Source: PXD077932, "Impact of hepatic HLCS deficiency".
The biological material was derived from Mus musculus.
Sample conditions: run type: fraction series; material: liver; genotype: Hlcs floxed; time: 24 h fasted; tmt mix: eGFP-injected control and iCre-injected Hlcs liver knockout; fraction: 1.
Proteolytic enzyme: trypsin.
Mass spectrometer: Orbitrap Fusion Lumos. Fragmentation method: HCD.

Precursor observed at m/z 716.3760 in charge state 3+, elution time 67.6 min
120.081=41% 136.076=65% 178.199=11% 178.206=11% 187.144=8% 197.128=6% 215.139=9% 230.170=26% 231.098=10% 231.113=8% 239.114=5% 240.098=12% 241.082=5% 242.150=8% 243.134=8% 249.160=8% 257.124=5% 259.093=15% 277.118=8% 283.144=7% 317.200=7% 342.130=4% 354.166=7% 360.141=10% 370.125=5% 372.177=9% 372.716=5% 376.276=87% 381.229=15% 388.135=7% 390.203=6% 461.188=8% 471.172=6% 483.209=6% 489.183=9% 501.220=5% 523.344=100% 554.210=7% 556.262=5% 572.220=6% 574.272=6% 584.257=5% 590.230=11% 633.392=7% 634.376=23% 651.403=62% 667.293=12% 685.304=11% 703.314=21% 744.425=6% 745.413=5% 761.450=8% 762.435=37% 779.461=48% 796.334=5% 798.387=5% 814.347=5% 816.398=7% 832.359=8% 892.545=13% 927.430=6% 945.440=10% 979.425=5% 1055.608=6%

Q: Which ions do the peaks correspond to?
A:
120.081  F immonium
136.076  Y immonium
187.144  a2
197.128  b2-H2O
215.139  b2
230.170  tag ion
231.098  int TE
241.082  int EE-H2O
242.150  int IQ
243.134  int EI
257.124  int QQ
259.093  int EE
277.118  int EF
342.130  int TEE-H2O
354.166  int EEI-H2O
360.141  int TEE
370.125  int EEE-H2O
372.177  int EEI
376.276  y1
388.135  int EEE
390.203  int IEF
461.188  int TTEE
489.183  int TEEE
501.220  int EEEI
523.344  y2
556.262  b5-H2O
574.272  b5
633.392  y3-H2O
634.376  y3-NH3
651.403  y3
685.304  b6-H2O
703.314  b6
761.450  y4-H2O
762.435  y4-NH3
779.461  y4
798.387  b7-H2O
816.398  b7
892.545  y5
927.430  b8-H2O
945.440  b8
1055.608  y6

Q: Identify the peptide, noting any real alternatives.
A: ITTEEEIEFYIQQFK(+229.16) (99%)

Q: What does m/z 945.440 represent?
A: That peak, m/z 945.440, is b8: the first 8 residues (ITTEEEIE), charge 1+.

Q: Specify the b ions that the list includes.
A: b2, b5, b6, b7 and b8.